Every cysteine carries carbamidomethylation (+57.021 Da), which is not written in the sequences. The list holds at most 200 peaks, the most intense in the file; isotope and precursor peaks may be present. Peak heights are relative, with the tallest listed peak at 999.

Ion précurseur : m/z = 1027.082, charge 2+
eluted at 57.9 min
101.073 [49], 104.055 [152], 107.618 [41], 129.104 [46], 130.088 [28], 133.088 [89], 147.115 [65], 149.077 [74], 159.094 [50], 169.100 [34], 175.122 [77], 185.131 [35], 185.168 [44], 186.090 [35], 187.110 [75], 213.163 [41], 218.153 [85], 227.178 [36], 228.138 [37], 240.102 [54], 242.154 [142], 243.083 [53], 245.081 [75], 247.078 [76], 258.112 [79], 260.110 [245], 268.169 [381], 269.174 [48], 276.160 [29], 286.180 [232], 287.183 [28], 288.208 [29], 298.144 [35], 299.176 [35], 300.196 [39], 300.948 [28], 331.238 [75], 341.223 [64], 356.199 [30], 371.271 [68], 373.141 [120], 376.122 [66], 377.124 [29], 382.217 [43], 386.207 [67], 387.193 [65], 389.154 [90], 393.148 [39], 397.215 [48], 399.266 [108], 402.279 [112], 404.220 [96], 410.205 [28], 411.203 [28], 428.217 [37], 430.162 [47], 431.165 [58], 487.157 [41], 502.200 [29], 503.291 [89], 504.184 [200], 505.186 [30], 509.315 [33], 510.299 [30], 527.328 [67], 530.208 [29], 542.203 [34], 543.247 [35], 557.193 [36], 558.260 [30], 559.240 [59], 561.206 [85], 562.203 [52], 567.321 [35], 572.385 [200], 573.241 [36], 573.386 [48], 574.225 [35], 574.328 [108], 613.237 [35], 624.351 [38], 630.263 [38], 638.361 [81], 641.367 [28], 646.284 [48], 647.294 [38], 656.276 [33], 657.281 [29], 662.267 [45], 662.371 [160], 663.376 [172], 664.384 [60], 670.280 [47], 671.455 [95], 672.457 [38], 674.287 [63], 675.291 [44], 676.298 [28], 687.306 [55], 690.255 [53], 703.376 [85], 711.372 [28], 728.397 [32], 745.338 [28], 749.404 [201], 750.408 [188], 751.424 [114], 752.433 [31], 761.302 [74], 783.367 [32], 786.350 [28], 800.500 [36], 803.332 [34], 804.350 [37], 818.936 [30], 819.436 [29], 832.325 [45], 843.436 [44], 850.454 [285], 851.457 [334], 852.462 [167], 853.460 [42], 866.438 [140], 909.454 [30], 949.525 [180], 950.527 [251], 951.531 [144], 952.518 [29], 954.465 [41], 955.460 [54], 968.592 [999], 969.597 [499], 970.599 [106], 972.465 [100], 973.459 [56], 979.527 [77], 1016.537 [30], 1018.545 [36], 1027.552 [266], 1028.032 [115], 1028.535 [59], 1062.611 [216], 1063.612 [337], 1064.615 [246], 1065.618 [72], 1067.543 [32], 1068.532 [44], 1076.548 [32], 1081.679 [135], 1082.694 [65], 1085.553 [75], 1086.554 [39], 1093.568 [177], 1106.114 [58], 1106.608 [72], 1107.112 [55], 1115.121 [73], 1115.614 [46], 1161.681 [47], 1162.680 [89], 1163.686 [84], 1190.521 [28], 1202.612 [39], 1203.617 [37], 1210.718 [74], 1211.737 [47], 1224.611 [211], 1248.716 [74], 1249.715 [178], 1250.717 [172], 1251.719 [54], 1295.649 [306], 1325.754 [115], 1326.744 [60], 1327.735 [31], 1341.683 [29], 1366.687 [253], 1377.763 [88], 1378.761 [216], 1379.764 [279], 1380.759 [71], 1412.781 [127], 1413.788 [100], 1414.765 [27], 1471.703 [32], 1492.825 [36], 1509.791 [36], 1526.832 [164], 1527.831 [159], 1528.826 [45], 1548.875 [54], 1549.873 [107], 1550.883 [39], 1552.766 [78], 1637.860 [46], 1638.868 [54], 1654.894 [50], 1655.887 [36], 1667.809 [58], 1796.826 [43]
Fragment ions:
147.12	y1
218.15	y2
331.24	y3
402.28	y4
572.39	y6
671.46	y7
800.50	y8
968.59	y10
1081.68	y11
1210.72	y12
1325.75	y13
663.38	y13(2+)
1412.78	y14
1526.83	y15
1654.89	y16
187.11	b2
286.18	b3
399.27	b4
527.33	b5
641.37	b6
728.40	b7
843.44	b8
1085.55	b10
129.10	y1-H2O
130.09	y1-NH3
1509.79	y15-NH3
1637.86	y16-NH3
818.94	y16-H2O(2+)
169.10	b2-H2O
268.17	b3-H2O
509.32	b5-H2O
510.30	b5-NH3
624.35	b6-NH3
711.37	b7-NH3
954.47	b9-H2O
955.46	b9-NH3
1067.54	b10-H2O
1068.53	b10-NH3
371.27	a4
242.15	GLA internal
298.14	PAE internal
300.20	SVL internal
341.22	VLQ internal
356.20	LQN internal
397.22	PAEV internal
567.32	PAEVGL internal
101.07	imm Q
269.17	b3-H2O iso1
287.18	b3 iso1
573.39	y6 iso1
672.46	y7 iso1
819.44	y16-H2O(2+) iso1
969.60	y10 iso1
970.60	y10 iso2
1086.55	b10 iso1
1413.79	y14 iso1
1527.83	y15 iso1
1528.83	y15 iso2
1638.87	y16-NH3 iso1
1655.89	y16 iso1
Candidate: VSVLQNSDEIPAEVGLAIAK (confidence 99%)
Mods: none
Formula: C90H153N23O31
Theoretical neutral mass: 2052.1103 Da
Share of listed intensity explained: 33%
Cleavages seen: 16 of 19
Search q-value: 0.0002
Species: Brochothrix thermosphacta
Residues the ladder does not order: V1-S2, P11-A12, G15-L16
Likely interfering peptide: MDEQGIESVLVTSPYNLR [z=2] - y1 175.12, b2 247.08, y2 288.21, b3 376.12, b4 504.18, b5 561.21, y5 662.37, b6 674.29, y6 749.40, b7 803.33, y7 850.45, y8 949.53, y9 1062.61, y10 1161.68, y11 1248.72, y12 1377.76

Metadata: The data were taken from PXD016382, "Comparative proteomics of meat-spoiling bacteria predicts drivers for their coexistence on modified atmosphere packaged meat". enzyme=trypsin. Mass spectrometer Q Exactive HF-X, fragmentation HCD.